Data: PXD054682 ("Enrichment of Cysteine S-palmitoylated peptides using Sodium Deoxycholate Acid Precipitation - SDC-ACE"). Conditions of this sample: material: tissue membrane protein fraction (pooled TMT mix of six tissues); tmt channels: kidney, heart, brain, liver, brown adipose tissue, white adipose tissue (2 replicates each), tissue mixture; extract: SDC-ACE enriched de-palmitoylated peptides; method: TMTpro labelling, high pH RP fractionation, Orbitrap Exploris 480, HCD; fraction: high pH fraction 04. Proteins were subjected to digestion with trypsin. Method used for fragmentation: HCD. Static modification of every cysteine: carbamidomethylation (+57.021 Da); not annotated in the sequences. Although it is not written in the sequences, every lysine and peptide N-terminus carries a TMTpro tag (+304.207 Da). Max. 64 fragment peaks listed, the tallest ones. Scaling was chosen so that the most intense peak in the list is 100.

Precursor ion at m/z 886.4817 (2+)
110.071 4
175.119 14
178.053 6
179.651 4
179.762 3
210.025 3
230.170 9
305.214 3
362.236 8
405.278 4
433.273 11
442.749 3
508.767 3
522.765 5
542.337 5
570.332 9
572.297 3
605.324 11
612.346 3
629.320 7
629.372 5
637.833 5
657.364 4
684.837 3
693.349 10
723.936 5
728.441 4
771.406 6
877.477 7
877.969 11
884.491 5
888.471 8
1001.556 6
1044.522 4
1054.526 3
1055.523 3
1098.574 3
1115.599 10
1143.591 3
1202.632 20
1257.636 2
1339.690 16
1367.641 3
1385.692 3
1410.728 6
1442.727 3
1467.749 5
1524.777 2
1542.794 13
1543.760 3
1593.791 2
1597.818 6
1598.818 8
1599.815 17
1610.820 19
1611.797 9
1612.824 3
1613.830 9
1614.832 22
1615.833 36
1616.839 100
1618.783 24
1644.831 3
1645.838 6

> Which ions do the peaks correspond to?
| m/z | ion |
|---|---|
| 175.12 | y1 +R |
| 629.37 | y5 |
| 728.44 | y6 +V |
| 888.47 | y7 +C |
| 1001.56 | y8 +L |
| 1115.60 | y9 +N |
| 1202.63 | y10 +S |
| 1339.69 | y11 +H |
| 1410.73 | y12 +A |
| 362.24 | b1 +G |
| 433.27 | b2 +A |
| 570.33 | b3 +H |
| 657.36 | b4 +S |
| 771.41 | b5 +N |
| 884.49 | b6 +L |
| 442.75 | b6(2+) |
| 1044.52 | b7 +C |
| 522.77 | b7(2+) |
| 1143.59 | b8 +V |
| 572.30 | b8(2+) |
| 1257.64 | b9 +N |
| 629.32 | b9(2+) |
| 1385.69 | b10 +Q |
| 693.35 | b10(2+) |
| 612.35 | y5-NH3 |
| 1098.57 | y9-NH3 |
| 684.84 | b10-NH3(2+) |
| 405.28 | a2 |
| 542.34 | a3 |
| 877.48 | p-H2O(2+) |
| 877.97 | p-NH3(2+) |
| 110.07 | immonium H |
| 305.21 | whole tag |

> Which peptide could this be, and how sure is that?
GAHSNLCVNQIVR [very strong, 99%]